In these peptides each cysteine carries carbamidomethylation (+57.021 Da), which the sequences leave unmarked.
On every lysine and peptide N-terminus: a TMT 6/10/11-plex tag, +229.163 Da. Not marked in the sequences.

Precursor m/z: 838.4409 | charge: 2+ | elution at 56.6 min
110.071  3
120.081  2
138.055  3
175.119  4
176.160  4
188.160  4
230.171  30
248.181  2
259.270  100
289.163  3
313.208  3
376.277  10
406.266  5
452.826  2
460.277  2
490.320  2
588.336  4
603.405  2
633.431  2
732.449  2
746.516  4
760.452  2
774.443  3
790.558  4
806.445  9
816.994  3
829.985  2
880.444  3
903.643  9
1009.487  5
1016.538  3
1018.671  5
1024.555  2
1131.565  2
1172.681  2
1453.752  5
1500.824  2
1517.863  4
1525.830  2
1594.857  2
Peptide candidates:
  M(ox)FQYEELNK 90%
Modified residues: oxidation on M1
Chemical formula: C70[13C]8H120N14[15N]2O22S
Calculated mass: 1674.8693 Da
Bonds covered: 5 of 8
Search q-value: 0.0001
From protein: Benzaldehyde dehydrogenase YfmT (yfmT, O06478)
Taxon: Bacillus subtilis
Annotation:
110.071  3 <?>
120.081  2 <imm F>
138.055  3 <?>
175.119  4 <?>
176.160  4 <?>
188.160  4 <?>
230.171  30 <cleaved tag>
248.181  2 <?>
259.270  100 <?>
289.163  3 <?>
313.208  3 <?>
376.277  10 <y(1)>
406.266  5 <?>
452.826  2 <?>
460.277  2 <b(2)-CH4SO>
490.320  2 <y(2)>
588.336  4 <b(3)-CH4SO>
603.405  2 <y(3)>
633.431  2 <?>
732.449  2 <y(4)>
746.516  4 <?>
760.452  2 <?>
774.443  3 <?>
790.558  4 <?>
806.445  9 <p-CH4SO 2+>
816.994  3 <?>
829.985  2 <?>
880.444  3 <b(5)-CH4SO>
903.643  9 <?>
1009.487  5 <b(6)-CH4SO>
1016.538  3 <?>
1018.671  5 <?>
1024.555  2 <y(6)>
1131.565  2 <?>
1172.681  2 <?>
1453.752  5 <?>
1500.824  2 <?>
1517.863  4 <?>
1525.830  2 <?>
1594.857  2 <?>

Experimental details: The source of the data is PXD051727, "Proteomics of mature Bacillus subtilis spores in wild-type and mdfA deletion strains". Sample origin: Bacillus subtilis PY79. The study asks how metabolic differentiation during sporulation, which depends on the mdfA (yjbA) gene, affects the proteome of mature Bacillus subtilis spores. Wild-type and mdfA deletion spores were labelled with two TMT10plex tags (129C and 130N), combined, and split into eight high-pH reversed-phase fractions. Sample conditions: strain: PY79; material: mature spores; extract: high pH reversed-phase peptide fraction; fraction: 3. Protein digestion was performed with trypsin. Acquisition was done on Orbitrap Fusion.